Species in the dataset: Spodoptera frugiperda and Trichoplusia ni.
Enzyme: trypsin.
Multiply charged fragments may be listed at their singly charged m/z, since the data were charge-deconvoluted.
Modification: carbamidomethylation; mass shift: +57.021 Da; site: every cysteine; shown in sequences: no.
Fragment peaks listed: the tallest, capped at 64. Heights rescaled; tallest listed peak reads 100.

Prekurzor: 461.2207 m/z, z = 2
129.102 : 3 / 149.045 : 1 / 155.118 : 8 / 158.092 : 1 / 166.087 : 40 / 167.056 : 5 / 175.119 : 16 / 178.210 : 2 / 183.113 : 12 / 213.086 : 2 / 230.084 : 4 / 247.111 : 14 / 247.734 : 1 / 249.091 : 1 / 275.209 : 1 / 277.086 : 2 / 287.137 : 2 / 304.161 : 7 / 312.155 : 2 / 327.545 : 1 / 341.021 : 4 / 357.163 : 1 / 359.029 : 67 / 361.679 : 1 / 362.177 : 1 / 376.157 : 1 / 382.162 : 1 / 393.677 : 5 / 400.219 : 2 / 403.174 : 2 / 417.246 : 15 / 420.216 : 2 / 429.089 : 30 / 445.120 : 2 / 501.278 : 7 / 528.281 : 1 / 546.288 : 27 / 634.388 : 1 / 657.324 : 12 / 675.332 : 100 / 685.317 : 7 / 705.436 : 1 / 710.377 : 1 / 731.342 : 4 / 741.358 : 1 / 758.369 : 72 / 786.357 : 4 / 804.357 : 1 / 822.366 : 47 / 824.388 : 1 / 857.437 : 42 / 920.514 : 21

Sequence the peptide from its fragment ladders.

Neutral mass 920.427 Da (precursor m/z 461.2207, 2+).

y ions read from the C-terminal end; the starting point is water plus a proton (19.018):
y1 175.119: +156.101 = R
y2 304.161: +129.042 = E
y3 417.246: +113.085 = L/I
y4 546.288: +129.042 = E
y5 675.332: +129.044 = E
y6 822.366: +147.034 = M(+15.99)
Between the last y ion and the whole peptide (MH+): 99.07 = V

Start at 1.007 (a proton) and follow the b series from the N-terminus:
b2 247.111: +246.104 = a gap (could be M(+15.99) + V, in either order)
b3 376.157: +129.046 = E

Matched peptide: VM(+15.99)EEIER. Calculated mass: 920.427 Da. Telling L from I takes more than these masses.

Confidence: 0.99
Marked peaks: 675.33 -> y5; 758.37 -> y6-CH4SO; 822.37 -> y6; 546.29 -> y4; 175.12 -> y1; 417.25 -> y3; 247.11 -> b2; 657.32 -> y5-H2O; 183.11 -> b2-CH4SO; 304.16 -> y2; 277.09 -> internal-M(+15.99)E; 400.22 -> y3-NH3; 403.17 -> y6-NH3++; 312.16 -> b3-CH4SO; 287.14 -> y2-NH3; 804.36 -> y6-H2O; 376.16 -> b3; 528.28 -> y4-H2O; 249.09 -> internal-M(+15.99)E-CO; 158.09 -> y1-NH3